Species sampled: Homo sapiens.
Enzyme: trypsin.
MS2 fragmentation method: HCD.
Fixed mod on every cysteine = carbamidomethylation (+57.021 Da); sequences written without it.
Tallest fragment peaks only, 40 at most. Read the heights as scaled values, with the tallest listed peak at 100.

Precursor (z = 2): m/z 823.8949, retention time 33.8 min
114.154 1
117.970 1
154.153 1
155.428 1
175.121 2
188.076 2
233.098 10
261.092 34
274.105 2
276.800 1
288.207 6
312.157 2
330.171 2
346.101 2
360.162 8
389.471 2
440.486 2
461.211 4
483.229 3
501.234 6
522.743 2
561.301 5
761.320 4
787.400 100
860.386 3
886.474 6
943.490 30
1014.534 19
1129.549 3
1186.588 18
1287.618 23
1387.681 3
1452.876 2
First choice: MEVTGDAGVPESGEIR
Conf.: almost certain, 99%
Molecular formula: C67H111N19O27S
Monoisotopic mass: 1645.7618 Da
Mass error: +8.2 ppm
Explained intensity: 91%
Bonds covered: 11 of 15
Source protein: DNA fragmentation factor subunit alpha (DFFA, O00273)
Position in protein: 1-16
Protein's organism: Homo sapiens
Neutral mass: 1645.775 Da
Residues the ladder does not order: M1-E2, P10-E11, S12-E14
Labelled peaks:
114.154 1 unknown
117.970 1 unknown
154.153 1 unknown
155.428 1 unknown
175.121 2 y1
188.076 2 unknown
233.098 10 a2
261.092 34 b2
274.105 2 int. TGD
276.800 1 unknown
288.207 6 y2
312.157 2 int. EVT-18
330.171 2 int. EVT
346.101 2 unknown
360.162 8 b3
389.471 2 unknown
440.486 2 unknown
461.211 4 b4
483.229 3 unknown
501.234 6 unknown
522.743 2 unknown
561.301 5 y5
761.320 4 b8
787.400 100 y7
860.386 3 b9
886.474 6 y8
943.490 30 y9
1014.534 19 y10
1129.549 3 y11
1186.588 18 y12
1287.618 23 y13
1387.681 3 unknown
1452.876 2 unknown